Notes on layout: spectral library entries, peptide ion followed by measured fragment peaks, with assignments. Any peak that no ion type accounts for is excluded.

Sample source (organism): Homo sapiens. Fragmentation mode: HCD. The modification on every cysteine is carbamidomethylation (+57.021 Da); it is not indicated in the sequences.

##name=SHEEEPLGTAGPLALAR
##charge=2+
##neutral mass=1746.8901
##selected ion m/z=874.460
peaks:
110.073 : 8 = imm H
175.121 : 7 = y1
197.106 : 5 = a2
207.090 : 6 = b2-H2O
225.101 : 79 = b2
241.085 : 3 = int EE-H2O
246.159 : 3 = y2
249.101 : 1 = int HE-H2O
259.095 : 1 = int EE
267.112 : 4 = int HE
336.134 : 14 = b3-H2O
354.145 : 38 = b3
359.243 : 5 = y3
370.129 : 2 = int EEE-H2O
378.145 : 6 = int HEE-H2O
388.139 : 5 = int EEE
396.155 : 2 = int HEE
430.282 : 3 = y4
455.194 : 4 = a4
465.177 : 7 = b4-H2O
483.189 : 25 = b4
525.203 : 4 = int HEEE
584.237 : 9 = a5
594.223 : 10 = b5-H2O
612.233 : 34 = b5
640.419 : 7 = y6
697.444 : 15 = y7
768.481 : 13 = y8
822.375 : 3 = b7
830.938 : 2 = y16 2+
865.460 : 2 = p-H2O 2+
869.529 : 8 = y9
926.553 : 28 = y10
1033.464 : 2 = b10-H2O
1039.640 : 6 = y11
1118.681 : 7 = y12-H2O
1136.692 : 100 = y12
1247.725 : 3 = y13-H2O
1265.737 : 15 = y13
1376.774 : 3 = y14-H2O
1394.783 : 14 = y14
1505.818 : 5 = y15-H2O
1523.824 : 18 = y15
END
Chance of being right: 99%

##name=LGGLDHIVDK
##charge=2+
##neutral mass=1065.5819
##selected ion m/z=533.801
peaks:
129.103 : 21 = y1-H2O
130.087 : 45 = y1-NH3
143.119 : 18 = a2
147.114 : 50 = y1
171.114 : 45 = b2
228.134 : 17 = b3
251.153 : 13 = int HI
262.141 : 61 = y2
361.210 : 44 = y3
366.179 : 18 = int LDH
448.748 : 24 = y8 2+
465.249 : 40 = int DHIV
474.294 : 15 = y4
477.258 : 100 = y9 2+
565.308 : 18 = a6
593.305 : 88 = b6
611.353 : 53 = y5
706.390 : 42 = b7
726.379 : 70 = y6
805.465 : 14 = b8
896.491 : 39 = y8
953.506 : 84 = y9
END
Chance of being right: 99%